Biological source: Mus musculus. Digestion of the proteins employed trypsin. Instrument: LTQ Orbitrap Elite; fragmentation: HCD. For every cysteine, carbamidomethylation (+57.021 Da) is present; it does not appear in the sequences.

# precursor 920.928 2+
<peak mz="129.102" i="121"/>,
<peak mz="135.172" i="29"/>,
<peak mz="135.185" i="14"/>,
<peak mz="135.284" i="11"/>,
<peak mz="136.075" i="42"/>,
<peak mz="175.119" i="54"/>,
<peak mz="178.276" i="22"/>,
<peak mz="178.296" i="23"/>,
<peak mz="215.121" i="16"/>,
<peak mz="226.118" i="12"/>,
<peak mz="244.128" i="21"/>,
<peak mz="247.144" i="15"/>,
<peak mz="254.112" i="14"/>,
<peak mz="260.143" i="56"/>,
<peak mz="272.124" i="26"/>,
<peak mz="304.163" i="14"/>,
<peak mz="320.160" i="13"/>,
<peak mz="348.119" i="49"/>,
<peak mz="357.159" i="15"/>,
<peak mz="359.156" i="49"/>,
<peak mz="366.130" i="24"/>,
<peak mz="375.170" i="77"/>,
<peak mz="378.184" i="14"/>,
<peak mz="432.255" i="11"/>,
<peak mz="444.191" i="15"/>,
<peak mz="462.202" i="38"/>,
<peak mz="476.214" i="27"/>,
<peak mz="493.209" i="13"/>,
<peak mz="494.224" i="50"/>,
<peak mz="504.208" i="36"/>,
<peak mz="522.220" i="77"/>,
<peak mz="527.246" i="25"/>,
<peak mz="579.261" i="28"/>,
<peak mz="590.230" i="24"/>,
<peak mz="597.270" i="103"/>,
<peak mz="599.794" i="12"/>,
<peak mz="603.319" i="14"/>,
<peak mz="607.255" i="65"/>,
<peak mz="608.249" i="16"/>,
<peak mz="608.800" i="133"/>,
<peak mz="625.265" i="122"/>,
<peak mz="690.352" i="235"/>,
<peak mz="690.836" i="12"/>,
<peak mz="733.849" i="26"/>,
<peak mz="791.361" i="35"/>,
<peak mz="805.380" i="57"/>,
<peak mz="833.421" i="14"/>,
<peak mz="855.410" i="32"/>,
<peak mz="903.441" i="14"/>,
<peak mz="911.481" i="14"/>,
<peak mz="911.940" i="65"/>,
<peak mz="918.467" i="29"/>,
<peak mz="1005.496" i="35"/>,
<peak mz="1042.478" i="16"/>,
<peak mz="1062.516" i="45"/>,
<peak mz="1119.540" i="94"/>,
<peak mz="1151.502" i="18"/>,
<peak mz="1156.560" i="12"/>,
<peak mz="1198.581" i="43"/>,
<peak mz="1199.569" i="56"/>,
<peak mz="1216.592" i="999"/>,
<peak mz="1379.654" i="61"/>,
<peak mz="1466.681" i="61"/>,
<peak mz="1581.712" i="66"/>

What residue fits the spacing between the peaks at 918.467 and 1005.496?
The observed gap, 87.029, agrees with the residue mass of serine (S), 87.032.

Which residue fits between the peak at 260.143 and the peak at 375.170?
The peaks are 115.027 apart, matching aspartate (D) with residue mass 115.027.

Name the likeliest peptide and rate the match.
{"MKDSYPGGSIDSGNKER": "very strong"}

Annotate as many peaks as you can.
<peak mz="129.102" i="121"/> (?),
<peak mz="135.172" i="29"/> (?),
<peak mz="135.185" i="14"/> (?),
<peak mz="135.284" i="11"/> (?),
<peak mz="136.075" i="42"/> (immonium Y),
<peak mz="175.119" i="54"/> (y1),
<peak mz="178.276" i="22"/> (?),
<peak mz="178.296" i="23"/> (?),
<peak mz="215.121" i="16"/> (?),
<peak mz="226.118" i="12"/> (?),
<peak mz="244.128" i="21"/> (int(KD)),
<peak mz="247.144" i="15"/> (?),
<peak mz="254.112" i="14"/> (?),
<peak mz="260.143" i="56"/> (b2),
<peak mz="272.124" i="26"/> (?),
<peak mz="304.163" i="14"/> (y2),
<peak mz="320.160" i="13"/> (?),
<peak mz="348.119" i="49"/> (int(DSY-H2O)),
<peak mz="357.159" i="15"/> (b3-H2O),
<peak mz="359.156" i="49"/> (?),
<peak mz="366.130" i="24"/> (int(DSY)),
<peak mz="375.170" i="77"/> (b3),
<peak mz="378.184" i="14"/> (?),
<peak mz="432.255" i="11"/> (y3),
<peak mz="444.191" i="15"/> (b4-H2O),
<peak mz="462.202" i="38"/> (b4),
<peak mz="476.214" i="27"/> (?),
<peak mz="493.209" i="13"/> (?),
<peak mz="494.224" i="50"/> (int(KDSY)),
<peak mz="504.208" i="36"/> (?),
<peak mz="522.220" i="77"/> (?),
<peak mz="527.246" i="25"/> (int(PGGSID)),
<peak mz="579.261" i="28"/> (?),
<peak mz="590.230" i="24"/> (?),
<peak mz="597.270" i="103"/> (a5),
<peak mz="599.794" i="12"/> (y12-H2O++),
<peak mz="603.319" i="14"/> (y5),
<peak mz="607.255" i="65"/> (b5-H2O),
<peak mz="608.249" i="16"/> (?),
<peak mz="608.800" i="133"/> (y12++),
<peak mz="625.265" i="122"/> (b5),
<peak mz="690.352" i="235"/> (y6),
<peak mz="690.836" i="12"/> (?),
<peak mz="733.849" i="26"/> (y14++),
<peak mz="791.361" i="35"/> (y15++),
<peak mz="805.380" i="57"/> (y7),
<peak mz="833.421" i="14"/> (?),
<peak mz="855.410" i="32"/> (y16++),
<peak mz="903.441" i="14"/> (?),
<peak mz="911.481" i="14"/> (?),
<peak mz="911.940" i="65"/> (?),
<peak mz="918.467" i="29"/> (y8),
<peak mz="1005.496" i="35"/> (y9),
<peak mz="1042.478" i="16"/> (?),
<peak mz="1062.516" i="45"/> (y10),
<peak mz="1119.540" i="94"/> (y11),
<peak mz="1151.502" i="18"/> (b11),
<peak mz="1156.560" i="12"/> (?),
<peak mz="1198.581" i="43"/> (y12-H2O),
<peak mz="1199.569" i="56"/> (y12-NH3),
<peak mz="1216.592" i="999"/> (y12),
<peak mz="1379.654" i="61"/> (y13),
<peak mz="1466.681" i="61"/> (y14),
<peak mz="1581.712" i="66"/> (y15)

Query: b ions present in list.
b2, b3, b4, b5 and b11.

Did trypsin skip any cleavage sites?
2, C-terminal to K2 and K15.

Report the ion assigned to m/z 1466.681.
The peak at m/z 1466.681 belongs to y14, i.e. the last 14 residues (SYPGGSIDSGNKER), charge 1+.

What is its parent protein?
Disintegrin and metalloproteinase domain-containing protein 2 (Adam2, Q60718), residues 650 to 666.